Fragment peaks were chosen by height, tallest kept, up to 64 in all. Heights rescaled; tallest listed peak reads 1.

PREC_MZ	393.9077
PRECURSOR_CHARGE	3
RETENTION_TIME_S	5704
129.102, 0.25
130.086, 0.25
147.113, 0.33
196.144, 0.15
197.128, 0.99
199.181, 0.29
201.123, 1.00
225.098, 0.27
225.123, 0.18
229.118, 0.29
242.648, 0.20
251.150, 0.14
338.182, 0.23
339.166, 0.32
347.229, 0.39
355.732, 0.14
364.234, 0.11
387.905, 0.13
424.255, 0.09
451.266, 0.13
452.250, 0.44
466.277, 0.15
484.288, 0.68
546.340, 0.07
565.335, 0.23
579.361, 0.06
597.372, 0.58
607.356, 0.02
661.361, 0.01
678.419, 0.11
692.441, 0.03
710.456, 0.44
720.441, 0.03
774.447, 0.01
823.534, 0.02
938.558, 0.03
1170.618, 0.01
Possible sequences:
#1 QLDIIIHSLK [0.99]
Elemental formula: C54H94N14O15
Cleavages seen: 6 of 9
Protein: X-ray repair cross-complementing protein 5 (XRCC5, P13010)
Protein's organism: Homo sapiens
Cleavage: one end was not made by the enzyme
Annotated peaks: 201.123 = internal-SL, 484.288 = y4, 597.372 = y5, 452.250 = b4-H2O, 710.456 = y6, 347.229 = y3, 147.113 = y1, 339.166 = b3-H2O, 229.118 = internal-LD, 225.098 = internal-HS, 129.102 = y1-H2O, 130.086 = y1-NH3, 565.335 = b5-H2O, 338.182 = internal-IHS, 242.648 = y4++, 225.123 = b2-NH3, 466.277 = y4-H2O, 251.150 = internal-IH, 355.732 = y6++, 387.905 = parent-H2O+++, 451.266 = internal-IIHS, 364.234 = internal-IIH, 678.419 = b6-H2O, 579.361 = y5-H2O, 692.441 = y6-H2O, 823.534 = y7

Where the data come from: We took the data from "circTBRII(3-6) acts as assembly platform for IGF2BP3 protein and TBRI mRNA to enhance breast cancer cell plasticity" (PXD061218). Organism of origin: Homo sapiens. Recorded for this sample: strain: MDA-MB-231; material: cell lysate; extract: RNA pull-down with biotinylated antisense probe, on-bead tryptic digest. Digestion was done with trypsin. Mass spectrometer: Orbitrap Exploris 480. Fragmentation method: HCD.